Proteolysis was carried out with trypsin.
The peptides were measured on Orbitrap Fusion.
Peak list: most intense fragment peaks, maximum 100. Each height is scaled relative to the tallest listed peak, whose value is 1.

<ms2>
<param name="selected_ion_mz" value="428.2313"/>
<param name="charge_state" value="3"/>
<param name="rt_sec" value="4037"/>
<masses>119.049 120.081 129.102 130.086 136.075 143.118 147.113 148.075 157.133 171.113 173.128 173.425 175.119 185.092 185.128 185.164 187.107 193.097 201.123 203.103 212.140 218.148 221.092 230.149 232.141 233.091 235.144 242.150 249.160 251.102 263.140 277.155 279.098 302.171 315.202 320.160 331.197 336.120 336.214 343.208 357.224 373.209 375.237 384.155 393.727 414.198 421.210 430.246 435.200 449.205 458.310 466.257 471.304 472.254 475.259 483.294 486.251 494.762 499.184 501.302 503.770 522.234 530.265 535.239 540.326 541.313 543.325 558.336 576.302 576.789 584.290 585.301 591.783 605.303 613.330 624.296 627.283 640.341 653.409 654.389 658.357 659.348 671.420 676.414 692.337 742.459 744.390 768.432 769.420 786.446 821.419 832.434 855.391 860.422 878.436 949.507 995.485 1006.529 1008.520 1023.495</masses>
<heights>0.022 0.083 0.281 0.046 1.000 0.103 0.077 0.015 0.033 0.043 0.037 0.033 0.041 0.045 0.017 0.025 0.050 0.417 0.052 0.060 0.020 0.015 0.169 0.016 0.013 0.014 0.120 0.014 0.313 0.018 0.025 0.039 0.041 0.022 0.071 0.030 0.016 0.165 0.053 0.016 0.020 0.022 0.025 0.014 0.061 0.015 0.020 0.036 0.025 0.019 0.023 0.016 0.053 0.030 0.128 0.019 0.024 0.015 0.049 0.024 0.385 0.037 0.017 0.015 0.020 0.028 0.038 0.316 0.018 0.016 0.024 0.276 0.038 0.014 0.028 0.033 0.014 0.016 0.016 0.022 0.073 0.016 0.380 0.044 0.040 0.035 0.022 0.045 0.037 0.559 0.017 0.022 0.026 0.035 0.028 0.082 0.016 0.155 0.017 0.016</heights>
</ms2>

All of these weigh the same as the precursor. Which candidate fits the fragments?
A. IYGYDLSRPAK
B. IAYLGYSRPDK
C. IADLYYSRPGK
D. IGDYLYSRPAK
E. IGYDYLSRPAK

A fits best.

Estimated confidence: confident
Assigned peaks:
- 129.102: y1-H2O
- 130.086: y1-NH3
- 136.075: immonium Y
- 147.113: y1
- 193.097: internal YG-CO
- 201.123: y2-NH3
- 218.148: y2
- 221.092: internal YG
- 249.160: a2
- 251.102: internal YD-CO
- 277.155: b2
- 279.098: internal YD
- 315.202: y3
- 336.120: internal GYD
- 336.214: y6^2+
- 357.224: internal LSR
- 384.155: internal YGY
- 393.727: y7^2+
- 449.205: internal GYDL
- 466.257: y8-H2O^2+
- 471.304: y4
- 472.254: internal DLSR
- 475.259: y8^2+
- 494.762: y9-H2O^2+
- 499.184: internal YGYD
- 503.770: y9^2+
- 540.326: y5-H2O
- 541.313: y5-NH3
- 558.336: y5
- 576.789: y10-NH3^2+
- 585.301: y10^2+
- 653.409: y6-H2O
- 654.389: y6-NH3
- 671.420: y6
- 768.432: y7-H2O
- 769.420: y7-NH3
- 786.446: y7
- 949.507: y8
- 1006.529: y9